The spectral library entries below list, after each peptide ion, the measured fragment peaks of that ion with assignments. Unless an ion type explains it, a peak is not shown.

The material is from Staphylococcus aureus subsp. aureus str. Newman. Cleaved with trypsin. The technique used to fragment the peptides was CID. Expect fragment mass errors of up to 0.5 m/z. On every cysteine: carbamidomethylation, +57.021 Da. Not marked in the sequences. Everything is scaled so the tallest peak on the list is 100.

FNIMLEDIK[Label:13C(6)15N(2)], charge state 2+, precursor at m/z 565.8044
mz[234.12] = 2 a(2)
mz[245.13] = 8 b(2)-17
mz[262.13] = 47 b(2)
mz[268.23] = 10 y(2)
mz[347.29] = 3 a(3)
mz[375.20] = 23 b(3)
mz[383.33] = 9 y(3)
mz[489.31] = 6 b(4)-17
mz[506.26] = 9 b(4)
mz[512.34] = 22 y(4)
mz[556.61] = 15 precursor-18^2
mz[602.44] = 9 b(5)-17
mz[619.43] = 8 b(5)
mz[625.48] = 53 y(5)
mz[756.55] = 100 y(6)
mz[846.49] = 3 b(7)-17
mz[863.44] = 14 b(7)
mz[869.64] = 80 y(7)
mz[983.50] = 6 y(8)
Conf.: high

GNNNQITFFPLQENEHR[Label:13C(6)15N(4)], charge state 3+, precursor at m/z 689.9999
mz[400.18] = 2 b(4)
mz[511.23] = 3 b(5)-17
mz[512.32] = 1 b(5)-17 iso1
mz[516.75] = 12 y(8)^2
mz[528.29] = 3 b(5)
mz[529.37] = 1 b(5) iso1
mz[590.48] = 26 y(9)^2
mz[633.13] = 21 y(15)^3
mz[663.82] = 12 y(10)^2
mz[678.68] = 100 b(12)-18^2
mz[714.56] = 59 y(11)^2
mz[771.09] = 56 y(12)^2
mz[822.57] = 2 y(6)
mz[835.14] = 20 y(13)^2
mz[892.13] = 32 y(14)^2
mz[940.77] = 12 y(15)-17^2
mz[949.22] = 22 y(15)^2
mz[1032.61] = 2 y(8)
mz[1033.70] = 1 y(8) iso1
Conf.: high

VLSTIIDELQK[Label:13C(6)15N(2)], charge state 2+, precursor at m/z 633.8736
mz[383.28] = 9 b(4)-18
mz[401.30] = 6 b(4)
mz[496.32] = 24 b(5)-18
mz[497.33] = 5 b(5)-18 iso1
mz[514.40] = 16 b(5)
mz[515.39] = 4 b(5) iso1
mz[525.38] = 10 y(4)
mz[609.50] = 8 b(6)-18
mz[610.61] = 4 b(6)-18 iso1
mz[622.47] = 8 y(5)-18
mz[625.15] = 80 precursor-18^2
mz[640.45] = 10 y(5)
mz[742.59] = 3 b(7)
mz[753.48] = 100 y(6)
mz[853.55] = 24 b(8)-18
mz[866.59] = 15 y(7)
mz[867.61] = 6 y(7) iso1
mz[1054.69] = 37 y(9)
mz[1055.72] = 19 y(9) iso1
mz[1112.72] = 10 b(10)
mz[1113.78] = 8 b(10) iso1
Conf.: high

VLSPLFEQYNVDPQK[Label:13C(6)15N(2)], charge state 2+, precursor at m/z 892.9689
mz[380.22] = 16 y(3)
mz[495.30] = 10 y(4)
mz[594.36] = 3 y(5)
mz[657.45] = 5 b(6)
mz[708.48] = 10 y(6)
mz[743.34] = 100 y(12)^2
mz[777.93] = 20 y(13)-18^2
mz[786.85] = 63 y(13)^2
mz[871.50] = 11 y(7)
mz[982.66] = 2 y(8)-17
mz[999.64] = 8 y(8)
mz[1077.61] = 5 b(9)
mz[1078.60] = 2 b(9) iso1
mz[1128.60] = 18 y(9)
mz[1272.77] = 3 b(11)-18
mz[1275.71] = 17 y(10)
mz[1290.66] = 11 b(11)
mz[1291.48] = 1 b(11) iso1
mz[1387.78] = 3 b(12)-18
mz[1405.62] = 11 b(12)
mz[1485.79] = 8 y(12)
mz[1572.80] = 6 y(13)
Conf.: high

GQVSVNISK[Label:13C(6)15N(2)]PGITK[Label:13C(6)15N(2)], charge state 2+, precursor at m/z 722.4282
mz[256.21] = 6 y(2)
mz[354.26] = 7 b(4)-18
mz[453.31] = 10 b(5)-18
mz[505.38] = 8 y(5)-18
mz[523.38] = 79 y(5)
mz[524.45] = 6 y(5) iso1
mz[580.32] = 57 y(11)^2
mz[629.89] = 61 y(12)^2
mz[659.48] = 37 y(6)
mz[660.46] = 13 y(6) iso1
mz[680.45] = 11 b(7)-18
mz[681.36] = 14 b(7)-17
mz[698.35] = 32 b(7)
mz[713.22] = 63 precursor-18^2
mz[728.61] = 11 y(7)-18
mz[746.55] = 78 y(7)
mz[767.55] = 8 b(8)-18
mz[785.51] = 8 b(8)
mz[859.65] = 28 y(8)
mz[921.57] = 7 b(9)
mz[955.74] = 7 y(9)-18
mz[956.68] = 13 y(9)-17
mz[973.72] = 100 y(9)
mz[974.86] = 6 y(9) iso1
mz[1072.70] = 20 y(10)
mz[1142.80] = 8 y(11)-17
mz[1159.79] = 50 y(11)
mz[1188.79] = 13 b(12)
mz[1289.81] = 12 b(13)
mz[1369.82] = 28 y(13)-17
mz[1370.83] = 18 y(13)-17 iso1
Conf.: high

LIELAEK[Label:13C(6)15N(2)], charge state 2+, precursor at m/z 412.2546
mz[199.19] = 24 a(2)
mz[227.16] = 23 b(2)
mz[355.39] = 12 y(3)
mz[468.30] = 3 y(4)
mz[469.39] = 19 b(4)
mz[579.48] = 4 y(5)-18
mz[580.42] = 6 y(5)-17
mz[597.46] = 100 y(5)
mz[710.54] = 12 y(6)
Conf.: fairly high